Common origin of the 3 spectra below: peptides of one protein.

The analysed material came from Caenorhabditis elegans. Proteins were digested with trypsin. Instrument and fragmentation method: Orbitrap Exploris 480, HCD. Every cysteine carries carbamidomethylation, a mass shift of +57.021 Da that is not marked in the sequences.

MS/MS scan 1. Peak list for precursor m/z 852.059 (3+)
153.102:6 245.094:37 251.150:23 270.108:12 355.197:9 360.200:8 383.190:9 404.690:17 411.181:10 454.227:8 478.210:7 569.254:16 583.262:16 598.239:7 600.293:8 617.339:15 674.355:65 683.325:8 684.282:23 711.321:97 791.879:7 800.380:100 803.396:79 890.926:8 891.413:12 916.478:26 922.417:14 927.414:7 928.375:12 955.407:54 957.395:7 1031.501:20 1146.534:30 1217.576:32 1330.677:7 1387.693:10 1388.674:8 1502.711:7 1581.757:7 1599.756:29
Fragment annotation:
- internal PM[Oxidation], 245.094
- b2, 251.150
- internal PDG, 270.108
- y3, 360.200
- a3, 383.190
- b7^2, 404.690
- b3, 411.181
- internal PDGLA, 454.227
- b8^2, 478.210
- internal PDGLAD, 569.254
- b5, 583.262
- y12-H2O^2, 600.293
- y6, 617.339
- y7, 674.355
- a6, 683.325
- b6, 711.321
- y16-NH3^2, 791.879
- y16^2, 800.380
- y8, 803.396
- b8-CH4SO, 891.413
- y9, 916.478
- y18^2, 922.417
- a8, 927.414
- b8, 955.407
- y10, 1031.501
- y11, 1146.534
- y12, 1217.576
- y13, 1330.677
- y14, 1387.693
- y15, 1502.711
- y16-H2O, 1581.757
- y16, 1599.756
Rank 1: LHCTAQPM[Oxidation]PDGLADDIEGGTVNAR
How sure: 99%
Alternative assignments: none

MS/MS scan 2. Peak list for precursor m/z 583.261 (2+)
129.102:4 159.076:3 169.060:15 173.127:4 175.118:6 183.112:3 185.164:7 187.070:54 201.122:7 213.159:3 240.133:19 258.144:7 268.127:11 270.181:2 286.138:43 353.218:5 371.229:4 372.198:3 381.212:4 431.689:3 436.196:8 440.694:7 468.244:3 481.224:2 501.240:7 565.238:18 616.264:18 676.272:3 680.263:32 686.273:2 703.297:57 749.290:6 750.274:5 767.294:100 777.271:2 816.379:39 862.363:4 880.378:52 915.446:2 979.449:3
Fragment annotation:
- a2, 159.076
- b2-H2O, 169.060
- internal LS-CO, 173.127
- y1, 175.118
- internal LS-H2O, 183.112
- internal VL-CO, 185.164
- b2, 187.070
- internal LS, 201.122
- internal VL, 213.159
- a3, 258.144
- b3-H2O, 268.127
- internal GVL, 270.181
- b3, 286.138
- y3-CH4SO, 372.198
- b4-H2O, 381.212
- y7-H2O^2, 431.689
- y3, 436.196
- y7^2, 440.694
- b5-H2O, 468.244
- y8-H2O^2, 481.224
- y4-CH4SO, 501.240
- y4, 565.238
- y5-CH4SO, 616.264
- y5, 680.263
- y6-CH4SO, 703.297
- y6-H2O, 749.290
- y6-NH3, 750.274
- y6, 767.294
- y7-CH4SO, 816.379
- y7-H2O, 862.363
- y7, 880.378
- y8-CH4SO, 915.446
- y8, 979.449
Rank 1: EGVLSDENM[Oxidation]R
How sure: 99%
Alternative assignments: none

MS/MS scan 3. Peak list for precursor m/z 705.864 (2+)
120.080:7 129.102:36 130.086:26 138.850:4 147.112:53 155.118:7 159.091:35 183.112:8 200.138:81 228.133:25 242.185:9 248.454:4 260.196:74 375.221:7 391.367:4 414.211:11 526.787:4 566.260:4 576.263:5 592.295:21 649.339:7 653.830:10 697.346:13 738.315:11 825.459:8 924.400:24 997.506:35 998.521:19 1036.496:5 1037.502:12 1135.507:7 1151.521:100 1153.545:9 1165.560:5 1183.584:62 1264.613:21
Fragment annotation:
- immonium F, 120.080
- y1-H2O, 129.102
- y1-NH3, 130.086
- y1, 147.112
- immonium W, 159.091
- a2, 200.138
- b2, 228.133
- y2-H2O, 242.185
- y2, 260.196
- y3, 375.221
- b3, 414.211
- b9^2, 576.263
- y9^2, 592.295
- precursor-NH3^2, 697.346
- y6, 825.459
- y8, 997.506
- b8, 1036.496
- b9, 1151.521
- y9, 1183.584
- b10, 1264.613
Rank 1: NLWGDRFFDLK
How sure: 99%
Alternative assignments: none

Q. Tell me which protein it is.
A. Elongation factor 2 (eef-2, P29691).

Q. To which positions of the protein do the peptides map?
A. NLWGDRFFDLK (257-267), LHCTAQPMPDGLADDIEGGTVNAR (596-619), EGVLSDENMR (683-692).

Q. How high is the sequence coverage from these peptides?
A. Sequence coverage is 5% (45 of 852 residues).